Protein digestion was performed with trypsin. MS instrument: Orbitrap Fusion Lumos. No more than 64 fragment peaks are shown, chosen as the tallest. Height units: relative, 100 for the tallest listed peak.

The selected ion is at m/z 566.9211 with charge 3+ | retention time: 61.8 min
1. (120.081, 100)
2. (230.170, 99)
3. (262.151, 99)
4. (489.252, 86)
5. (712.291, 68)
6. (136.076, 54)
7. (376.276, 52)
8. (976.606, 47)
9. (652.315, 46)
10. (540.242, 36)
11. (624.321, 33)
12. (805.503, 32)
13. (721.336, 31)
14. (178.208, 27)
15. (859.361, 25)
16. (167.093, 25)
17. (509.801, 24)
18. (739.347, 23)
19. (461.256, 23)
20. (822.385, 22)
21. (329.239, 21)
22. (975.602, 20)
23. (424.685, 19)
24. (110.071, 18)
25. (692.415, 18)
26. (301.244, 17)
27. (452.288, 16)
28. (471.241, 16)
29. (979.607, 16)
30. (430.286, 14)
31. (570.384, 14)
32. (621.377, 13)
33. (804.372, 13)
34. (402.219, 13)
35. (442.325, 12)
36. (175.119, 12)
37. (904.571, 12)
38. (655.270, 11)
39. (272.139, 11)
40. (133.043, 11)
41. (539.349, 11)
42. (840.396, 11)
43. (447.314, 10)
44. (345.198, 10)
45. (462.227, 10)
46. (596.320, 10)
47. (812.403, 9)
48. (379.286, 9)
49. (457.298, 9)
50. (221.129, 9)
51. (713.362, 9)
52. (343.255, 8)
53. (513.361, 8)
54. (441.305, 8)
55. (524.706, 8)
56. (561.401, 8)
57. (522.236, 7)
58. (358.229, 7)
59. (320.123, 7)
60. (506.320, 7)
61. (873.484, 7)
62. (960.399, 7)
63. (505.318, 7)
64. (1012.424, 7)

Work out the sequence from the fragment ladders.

Precursor at m/z 566.9211 and 3+, hence neutral mass 1697.741 Da.

Series: y; read from: C-terminus; start: water plus a proton (19.018):
y1 175.119: +156.101 = R
y2 262.151: +87.032 = S
y4 540.242: +278.091 = a gap that may be D + Y, or F + M, or M + M(+15.99) (this step gives no order)
y5 655.270: +115.028 = D
y6 712.291: +57.021 = G
y7 859.361: +147.070 = F
y8 960.399: +101.038 = T
Last y ion to MH+: 738.35 = an unassigned stretch

b series, read from the N-terminus, starting from a proton (1.007):
b1 345.198: +344.191 = D with the terminal +229.16
b2 402.219: +57.021 = G
b3 489.252: +87.033 = S
b4 652.315: +163.063 = Y
b5 739.347: +87.032 = S
b6 840.396: +101.049 = T

Putting the steps together: [TMT6plex]-DGSYSTFGD<gap 278.091>SR. This is not a full sequence.

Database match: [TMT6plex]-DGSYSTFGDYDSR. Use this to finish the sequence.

The gap of 278.091 is YD, calculated 278.090.
The whole peptide comes to 1697.737 Da, against 1697.741 measured.

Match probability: 0.99
Peak labels:
ion	m/z
y1 +R	175.119
y2 +S	262.151
y4 +YD	540.242
y5 +D	655.270
y6 +G	712.291
y7 +F	859.361
y8 +T	960.399
b1 +[TMT6plex]-D	345.198
b2 +G	402.219
b3 +S	489.252
b4 +Y	652.315
b5 +S	739.347
b6 +T	840.396
y4-H2O	522.236
b3-H2O	471.241
b5-H2O	721.336
b6-H2O	822.385
a3	461.256
a4	624.321
a6	812.403
FGD internal	320.123
immonium F	120.081
immonium Y	136.076
intact tag	230.170